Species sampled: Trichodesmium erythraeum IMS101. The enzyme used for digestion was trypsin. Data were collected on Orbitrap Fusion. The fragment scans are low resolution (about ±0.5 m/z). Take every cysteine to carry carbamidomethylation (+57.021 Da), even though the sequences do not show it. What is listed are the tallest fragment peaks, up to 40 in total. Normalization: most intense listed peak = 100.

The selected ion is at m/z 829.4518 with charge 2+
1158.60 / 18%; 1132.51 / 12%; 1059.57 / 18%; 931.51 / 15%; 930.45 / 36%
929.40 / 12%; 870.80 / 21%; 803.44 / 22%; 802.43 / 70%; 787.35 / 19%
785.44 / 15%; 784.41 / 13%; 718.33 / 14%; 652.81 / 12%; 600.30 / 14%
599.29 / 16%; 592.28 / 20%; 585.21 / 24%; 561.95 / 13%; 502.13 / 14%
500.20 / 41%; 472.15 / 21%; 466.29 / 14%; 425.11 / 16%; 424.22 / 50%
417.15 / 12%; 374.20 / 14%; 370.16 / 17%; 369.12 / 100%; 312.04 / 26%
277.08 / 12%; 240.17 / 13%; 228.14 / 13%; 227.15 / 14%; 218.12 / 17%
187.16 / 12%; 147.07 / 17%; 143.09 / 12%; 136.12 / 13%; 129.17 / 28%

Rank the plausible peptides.
[-17.0265]-QSLGMVEKPIFNLAK, confident, 99%

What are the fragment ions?
y1 147.07
y2 218.12
b3 312.04
b4 369.12
b4 M+1 370.16
y8++ 466.29
a5 472.15
b5 500.20
y5 592.28
b6 599.29
y7-H2O 784.41
y7-NH3 785.44
y7 802.43
y7 M+1 803.44
y8 930.45
y8 M+1 931.51
y9 1059.57
y10 1158.60

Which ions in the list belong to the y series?
y1, y2, y5, y7, y8, y9 and y10.

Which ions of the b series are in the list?
b3, b4, b5 and b6.